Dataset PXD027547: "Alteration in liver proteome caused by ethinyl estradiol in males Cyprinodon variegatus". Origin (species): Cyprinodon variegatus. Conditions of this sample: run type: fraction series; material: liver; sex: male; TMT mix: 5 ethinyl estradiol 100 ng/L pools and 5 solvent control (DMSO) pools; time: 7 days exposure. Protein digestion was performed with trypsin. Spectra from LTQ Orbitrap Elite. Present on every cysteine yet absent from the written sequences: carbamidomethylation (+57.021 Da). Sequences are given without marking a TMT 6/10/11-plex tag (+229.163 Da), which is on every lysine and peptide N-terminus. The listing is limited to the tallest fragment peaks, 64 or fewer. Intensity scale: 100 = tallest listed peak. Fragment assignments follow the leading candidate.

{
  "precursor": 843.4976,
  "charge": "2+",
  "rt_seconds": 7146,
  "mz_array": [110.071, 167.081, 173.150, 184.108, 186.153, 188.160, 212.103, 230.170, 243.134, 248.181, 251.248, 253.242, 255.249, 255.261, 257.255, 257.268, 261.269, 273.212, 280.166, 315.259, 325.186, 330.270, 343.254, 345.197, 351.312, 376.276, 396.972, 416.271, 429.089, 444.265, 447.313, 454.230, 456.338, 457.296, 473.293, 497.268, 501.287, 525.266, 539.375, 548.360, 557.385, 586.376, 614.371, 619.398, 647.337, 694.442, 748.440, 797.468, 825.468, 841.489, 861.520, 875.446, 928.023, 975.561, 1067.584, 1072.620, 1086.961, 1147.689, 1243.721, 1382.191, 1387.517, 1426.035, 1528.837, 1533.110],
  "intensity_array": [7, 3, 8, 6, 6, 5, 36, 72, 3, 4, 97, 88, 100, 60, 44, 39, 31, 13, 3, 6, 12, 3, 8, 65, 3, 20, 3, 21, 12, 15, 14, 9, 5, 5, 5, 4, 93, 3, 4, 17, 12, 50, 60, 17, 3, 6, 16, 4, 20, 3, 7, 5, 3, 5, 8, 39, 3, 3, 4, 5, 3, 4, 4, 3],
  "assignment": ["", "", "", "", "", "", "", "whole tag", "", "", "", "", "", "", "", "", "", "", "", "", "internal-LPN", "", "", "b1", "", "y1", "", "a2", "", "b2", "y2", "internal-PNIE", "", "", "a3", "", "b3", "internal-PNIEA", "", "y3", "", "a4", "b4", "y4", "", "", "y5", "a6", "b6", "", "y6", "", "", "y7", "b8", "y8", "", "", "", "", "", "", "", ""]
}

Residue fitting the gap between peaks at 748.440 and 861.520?
Subtraction gives 113.080, which matches the residue mass of leucine or isoleucine (L/I) (113.084).

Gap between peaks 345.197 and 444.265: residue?
The distance between the peaks is 99.068, which fits the residue mass of valine (V), 99.068.

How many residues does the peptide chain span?
12 residues in total.

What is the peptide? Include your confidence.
{"DVGLPNIEATAK": 0.99}

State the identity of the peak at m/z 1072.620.
The peak at m/z 1072.620 is y8: the last 8 residues (PNIEATAK), charge 1+.